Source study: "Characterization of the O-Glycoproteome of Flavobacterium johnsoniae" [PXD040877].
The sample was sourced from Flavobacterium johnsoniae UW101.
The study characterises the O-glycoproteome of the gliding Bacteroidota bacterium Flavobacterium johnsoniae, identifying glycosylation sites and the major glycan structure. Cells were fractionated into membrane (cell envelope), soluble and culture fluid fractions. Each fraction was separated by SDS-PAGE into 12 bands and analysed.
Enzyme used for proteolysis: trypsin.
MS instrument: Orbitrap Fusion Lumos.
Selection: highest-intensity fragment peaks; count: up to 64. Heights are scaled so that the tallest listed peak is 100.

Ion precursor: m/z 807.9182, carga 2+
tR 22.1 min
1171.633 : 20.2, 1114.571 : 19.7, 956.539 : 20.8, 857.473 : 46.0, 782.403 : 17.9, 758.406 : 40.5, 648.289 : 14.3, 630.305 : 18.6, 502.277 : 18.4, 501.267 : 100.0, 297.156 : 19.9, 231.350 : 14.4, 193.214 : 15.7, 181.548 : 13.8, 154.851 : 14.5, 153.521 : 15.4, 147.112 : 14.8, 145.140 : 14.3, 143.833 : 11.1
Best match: VSQENTVVKEPQEK
Confidence: 99%
Chemical formula: C68H115N19O26; Monoisotopic mass: 1613.8261 Da; Precursor error: -2.6 ppm; Bond coverage: 7 of 13; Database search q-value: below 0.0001; Protein's organism: Flavobacterium johnsoniae; Measured neutral mass: 1613.822 Da
Peaks accounted for: y1 147.112, b3-H2O 297.156, y4 501.267, y5 630.305, y6 758.406, y7 857.473, y8 956.539, b10 1114.571, y10 1171.633